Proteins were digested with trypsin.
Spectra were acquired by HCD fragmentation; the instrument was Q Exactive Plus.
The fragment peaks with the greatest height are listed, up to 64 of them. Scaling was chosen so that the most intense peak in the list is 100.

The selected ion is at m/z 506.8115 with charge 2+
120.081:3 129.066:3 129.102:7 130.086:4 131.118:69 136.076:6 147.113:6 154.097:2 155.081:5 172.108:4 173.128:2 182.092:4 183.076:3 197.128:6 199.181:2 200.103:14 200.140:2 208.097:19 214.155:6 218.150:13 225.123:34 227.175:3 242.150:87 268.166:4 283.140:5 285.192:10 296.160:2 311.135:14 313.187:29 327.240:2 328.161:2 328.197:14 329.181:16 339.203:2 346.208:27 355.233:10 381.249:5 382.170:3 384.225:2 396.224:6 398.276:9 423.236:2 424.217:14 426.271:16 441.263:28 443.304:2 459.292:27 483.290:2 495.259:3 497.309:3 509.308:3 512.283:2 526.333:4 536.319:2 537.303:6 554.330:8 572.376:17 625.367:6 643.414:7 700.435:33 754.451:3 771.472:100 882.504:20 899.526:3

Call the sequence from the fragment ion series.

The precursor at m/z 506.8115, charge 2+, has a neutral mass of 1011.608 Da.

The y-ion series, read from the C-terminus, with a start of 19.018 (water plus a proton):
y1 147.113: +128.095 = K
y2 218.150: +71.037 = A
y3 346.208: +128.058 = Q
y4 459.292: +113.084 = L/I
y5 572.376: +113.084 = L/I
y6 643.414: +71.038 = A
y7 700.435: +57.021 = G
y8 771.472: +71.037 = A
y9 899.526: +128.054 = Q
MH+ exceeds the last y ion by 113.09, corresponding to L/I

b ions, from the N-terminus, starting at a proton (1.007):
b2 242.150: +241.143 = a gap, perhaps L/I + Q
b3 313.187: +71.037 = A
b? 554.330: +241.143 = a gap, perhaps L/I + Q

Spectrum assigned to LQAGALLQAK (calc. 1011.608 Da). The mass differences alone cannot distinguish L from I.

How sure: 0.99
Peak labels:
129.066: AG internal
129.102: y1-H2O
130.086: y1-NH3
147.113: y1
172.108: QA-CO internal
199.181: LL-CO internal
200.103: QA internal
200.140: y2-H2O
214.155: a2
218.150: y2
225.123: b2-NH3
227.175: LL internal
242.150: b2
285.192: a3
296.160: b3-NH3
313.187: b3
328.161: QAGA internal
328.197: y3-H2O
329.181: y3-NH3
346.208: y3
355.233: LLQ internal
423.236: b5-H2O
424.217: b5-NH3
426.271: ALLQ internal
459.292: y4
526.333: a6
536.319: b6-H2O
537.303: b6-NH3
554.330: b6
572.376: y5
643.414: y6
700.435: y7
754.451: y8-NH3
771.472: y8
882.504: y9-NH3
899.526: y9